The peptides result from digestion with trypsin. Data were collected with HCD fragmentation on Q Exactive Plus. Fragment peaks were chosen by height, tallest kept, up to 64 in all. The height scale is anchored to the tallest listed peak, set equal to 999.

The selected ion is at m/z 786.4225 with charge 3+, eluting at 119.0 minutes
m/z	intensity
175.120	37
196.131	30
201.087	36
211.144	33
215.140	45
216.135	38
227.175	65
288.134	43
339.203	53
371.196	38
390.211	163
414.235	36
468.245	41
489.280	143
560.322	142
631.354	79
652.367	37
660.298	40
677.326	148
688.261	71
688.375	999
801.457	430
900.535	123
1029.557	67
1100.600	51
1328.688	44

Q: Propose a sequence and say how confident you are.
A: SKEGFQPLQELAEVLGAAVGASR
Est. probability: 99%
Alternative assignments: none close

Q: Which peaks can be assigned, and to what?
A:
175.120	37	y1
196.131	30	unassigned
201.087	36	int(AE)
211.144	33	int(PL)
215.140	45	unassigned
216.135	38	b2
227.175	65	unassigned
288.134	43	unassigned
339.203	53	int(QPL)
371.196	38	int(LQE)
390.211	163	y4
414.235	36	unassigned
468.245	41	int(PLQE)
489.280	143	y5
560.322	142	y6
631.354	79	y7
652.367	37	int(PLQELA)
660.298	40	b6-NH3
677.326	148	b6
688.261	71	unassigned
688.375	999	y8
801.457	430	y9
900.535	123	y10
1029.557	67	y11
1100.600	51	y12
1328.688	44	b12

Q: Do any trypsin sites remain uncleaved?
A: 1: after K2.